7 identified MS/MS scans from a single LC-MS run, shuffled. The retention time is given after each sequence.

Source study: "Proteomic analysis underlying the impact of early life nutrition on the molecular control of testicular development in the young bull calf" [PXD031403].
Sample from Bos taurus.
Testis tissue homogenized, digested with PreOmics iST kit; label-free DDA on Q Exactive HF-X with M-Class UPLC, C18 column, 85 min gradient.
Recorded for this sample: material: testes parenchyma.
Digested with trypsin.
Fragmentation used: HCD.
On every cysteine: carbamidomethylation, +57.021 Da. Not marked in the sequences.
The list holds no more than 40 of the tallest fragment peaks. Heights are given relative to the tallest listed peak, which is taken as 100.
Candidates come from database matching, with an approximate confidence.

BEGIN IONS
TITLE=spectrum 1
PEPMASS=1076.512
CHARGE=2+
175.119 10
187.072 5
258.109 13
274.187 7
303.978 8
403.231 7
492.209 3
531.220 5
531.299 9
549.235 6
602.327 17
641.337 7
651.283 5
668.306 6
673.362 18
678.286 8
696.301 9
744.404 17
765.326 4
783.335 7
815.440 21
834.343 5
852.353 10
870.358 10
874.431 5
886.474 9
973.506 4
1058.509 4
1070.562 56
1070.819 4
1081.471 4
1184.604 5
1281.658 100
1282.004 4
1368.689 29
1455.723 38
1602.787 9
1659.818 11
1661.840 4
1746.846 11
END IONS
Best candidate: GEAFSGFSSPNPSAAAAAQEVR at M+1
Probability correct: 90%
Annotated peaks: 175.119 -> y1+ | 274.187 -> y2+ | 403.231 -> y3+ | 602.327 -> y5+ | 673.362 -> y6+ | 744.404 -> y7+ | 815.440 -> y8+ | 886.474 -> y9+ | 973.506 -> y10+ | 1070.562 -> y11+ | 1184.604 -> y12+ | 1281.658 -> y13+ | 641.337 -> y13++ | 1368.689 -> y14+ | 1455.723 -> y15+ | 1602.787 -> y16+ | 1659.818 -> y17+ | 1746.846 -> y18+ | 187.072 -> b2+ | 258.109 -> b3+ | 492.209 -> b5+ | 549.235 -> b6+ | 696.301 -> b7+ | 783.335 -> b8+ | 870.358 -> b9+ | 1081.471 -> b11+ | 531.220 -> b6-H2O+ | 678.286 -> b7-H2O+ | 765.326 -> b8-H2O+ | 852.353 -> b9-H2O+ | 668.306 -> a7+
Recorded at 65.9 min

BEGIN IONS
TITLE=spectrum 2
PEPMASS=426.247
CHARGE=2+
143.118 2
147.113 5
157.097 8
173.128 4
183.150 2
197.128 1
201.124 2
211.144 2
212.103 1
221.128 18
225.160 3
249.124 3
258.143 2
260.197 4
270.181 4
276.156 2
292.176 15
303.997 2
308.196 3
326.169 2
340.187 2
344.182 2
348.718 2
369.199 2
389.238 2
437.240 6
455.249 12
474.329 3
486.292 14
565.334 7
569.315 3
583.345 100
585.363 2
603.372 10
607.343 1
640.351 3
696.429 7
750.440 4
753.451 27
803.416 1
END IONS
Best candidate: TFETIIK
Probability correct: 90%
Runners-up: TFITELK (10%)
More than one sequence is compatible with the scan.
Annotated peaks (top candidate): 147.113 -> y1+ | 260.197 -> y2+ | 474.329 -> y4+ | 603.372 -> y5+ | 750.440 -> y6+ | 249.124 -> b2+ | 585.363 -> y5-H2O+ | 221.128 -> a2+
Another precursor seems to contribute: VGLPPLEK/2 at m/z 426.76, with 157.097 -> b2+ | 270.181 -> b3+ | 276.156 -> y2+ | 389.238 -> y3+ | 486.292 -> y4+ | 583.345 -> y5+ | 696.429 -> y6+ | 753.451 -> y7+
Recorded at 53.8 min

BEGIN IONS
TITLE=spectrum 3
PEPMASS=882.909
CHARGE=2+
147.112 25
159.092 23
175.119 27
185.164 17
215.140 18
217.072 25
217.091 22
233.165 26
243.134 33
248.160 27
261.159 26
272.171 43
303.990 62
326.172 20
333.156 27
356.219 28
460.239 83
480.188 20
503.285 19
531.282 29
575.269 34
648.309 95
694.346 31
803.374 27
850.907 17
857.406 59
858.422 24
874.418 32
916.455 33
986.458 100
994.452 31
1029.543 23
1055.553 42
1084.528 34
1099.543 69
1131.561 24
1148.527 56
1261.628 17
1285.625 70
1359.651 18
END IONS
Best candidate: FANM(+15.99)WLEYYNLER
Probability correct: 99%
Annotated peaks: 175.119 -> y1+ | 531.282 -> y4+ | 694.346 -> y5+ | 857.406 -> y6+ | 986.458 -> y7+ | 1099.543 -> y8+ | 1285.625 -> y9+ | 333.156 -> b3+ | 480.188 -> b4+ | 850.907 -> precursor-CH4SO++ | 159.092 -> immonium W
Recorded at 91.8 min

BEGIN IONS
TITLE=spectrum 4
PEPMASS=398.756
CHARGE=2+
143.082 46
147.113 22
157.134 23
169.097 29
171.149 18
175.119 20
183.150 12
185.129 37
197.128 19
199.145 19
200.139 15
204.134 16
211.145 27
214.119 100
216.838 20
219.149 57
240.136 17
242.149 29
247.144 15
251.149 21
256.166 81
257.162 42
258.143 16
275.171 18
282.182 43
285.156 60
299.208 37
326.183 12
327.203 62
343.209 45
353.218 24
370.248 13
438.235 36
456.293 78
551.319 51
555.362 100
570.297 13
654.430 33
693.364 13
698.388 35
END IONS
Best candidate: AAVVLPAR
Probability correct: 99%
Annotated peaks: 175.119 -> y1+ | 343.209 -> y3+ | 456.293 -> y4+ | 555.362 -> y5+ | 654.430 -> y6+ | 143.082 -> b2+ | 242.149 -> b3+ | 326.183 -> y3-NH3+ | 282.182 -> internal LPA
Recorded at 37.3 min

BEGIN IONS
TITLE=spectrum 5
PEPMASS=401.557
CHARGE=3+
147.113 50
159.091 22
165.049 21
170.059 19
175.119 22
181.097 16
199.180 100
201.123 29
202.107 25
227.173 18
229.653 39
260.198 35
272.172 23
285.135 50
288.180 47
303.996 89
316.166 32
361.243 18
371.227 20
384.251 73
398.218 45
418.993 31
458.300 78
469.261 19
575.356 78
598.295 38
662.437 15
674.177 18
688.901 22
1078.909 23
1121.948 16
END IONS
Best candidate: FHIAEFPTLK
Probability correct: 99%
Annotated peaks: 147.113 -> y1+ | 260.198 -> y2+ | 361.243 -> y3+ | 458.300 -> y4+ | 229.653 -> y4++ | 285.135 -> b2+ | 398.218 -> b3+ | 469.261 -> b4+ | 598.295 -> b5+
Recorded at 76.4 min

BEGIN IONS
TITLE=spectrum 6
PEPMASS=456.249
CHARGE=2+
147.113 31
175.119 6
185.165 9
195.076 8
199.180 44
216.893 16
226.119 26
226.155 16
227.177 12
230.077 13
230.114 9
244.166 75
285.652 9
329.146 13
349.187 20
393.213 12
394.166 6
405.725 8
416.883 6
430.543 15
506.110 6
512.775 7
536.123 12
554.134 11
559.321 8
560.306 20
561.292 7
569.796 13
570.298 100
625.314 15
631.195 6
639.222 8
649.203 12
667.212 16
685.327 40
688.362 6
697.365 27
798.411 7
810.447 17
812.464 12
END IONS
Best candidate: LLDPNSPR
Probability correct: 95%
Annotated peaks: 175.119 -> y1+ | 570.298 -> y5+ | 285.652 -> y5++ | 685.327 -> y6+ | 798.411 -> y7+ | 227.177 -> b2+ | 199.180 -> a2+
Recorded at 28.1 min

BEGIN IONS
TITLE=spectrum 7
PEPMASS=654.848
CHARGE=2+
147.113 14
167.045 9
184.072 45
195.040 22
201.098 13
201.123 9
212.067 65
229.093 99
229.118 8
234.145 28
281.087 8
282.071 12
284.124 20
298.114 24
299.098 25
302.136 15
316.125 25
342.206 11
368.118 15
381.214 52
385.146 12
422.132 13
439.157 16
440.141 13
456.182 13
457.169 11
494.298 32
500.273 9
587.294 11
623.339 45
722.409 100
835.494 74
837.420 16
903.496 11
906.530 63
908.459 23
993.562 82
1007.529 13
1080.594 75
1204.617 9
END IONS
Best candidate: NNSSAIVEIFSK
Probability correct: 90%
Annotated peaks: 147.113 -> y1+ | 234.145 -> y2+ | 381.214 -> y3+ | 494.298 -> y4+ | 623.339 -> y5+ | 722.409 -> y6+ | 835.494 -> y7+ | 906.530 -> y8+ | 993.562 -> y9+ | 1080.594 -> y10+ | 229.093 -> b2+ | 316.125 -> b3+ | 212.067 -> b2-NH3+ | 298.114 -> b3-H2O+ | 299.098 -> b3-NH3+ | 385.146 -> b4-H2O+ | 456.182 -> b5-H2O+ | 457.169 -> b5-NH3+ | 201.098 -> a2+ | 201.123 -> internal VE-CO | 229.118 -> internal VE
Recorded at 77.6 min